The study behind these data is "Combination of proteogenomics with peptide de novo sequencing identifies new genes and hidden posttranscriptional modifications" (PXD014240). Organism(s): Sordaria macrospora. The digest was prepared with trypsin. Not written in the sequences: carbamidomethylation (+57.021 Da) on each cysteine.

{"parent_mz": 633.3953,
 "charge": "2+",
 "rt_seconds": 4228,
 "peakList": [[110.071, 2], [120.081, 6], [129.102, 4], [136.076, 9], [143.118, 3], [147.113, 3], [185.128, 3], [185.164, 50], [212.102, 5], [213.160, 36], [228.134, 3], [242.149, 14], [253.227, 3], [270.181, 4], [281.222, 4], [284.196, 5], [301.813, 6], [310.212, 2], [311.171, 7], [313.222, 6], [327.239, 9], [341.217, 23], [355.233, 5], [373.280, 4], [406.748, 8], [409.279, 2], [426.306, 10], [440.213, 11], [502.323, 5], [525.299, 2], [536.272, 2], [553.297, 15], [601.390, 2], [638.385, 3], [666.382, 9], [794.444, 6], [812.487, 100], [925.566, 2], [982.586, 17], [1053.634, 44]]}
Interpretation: VLAGIPNVELLK (0.99)
Chemical formula: C59H104N14O16 | Precursor error: +0.5 ppm | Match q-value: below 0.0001 | Protein's organism: Sordaria macrospora | Residues the ladder does not order: V1-L2, P6-N7
Ion assignments:
ion	m/z
y1	147.113
y3	373.280
y4	502.323
y5	601.390
y7	812.487
y7^2	406.748
y8	925.566
y9	982.586
y10	1053.634
b2	213.160
b3	284.196
b4	341.217
y1-H2O	129.102
a2	185.164
a4	313.222
int. LA	185.128
int. PN	212.102
int. LAG	242.149
int. PNV	311.171
int. LAGI	355.233
int. PNVE	440.213
int. PNVEL	553.297
int. PNVELL	666.382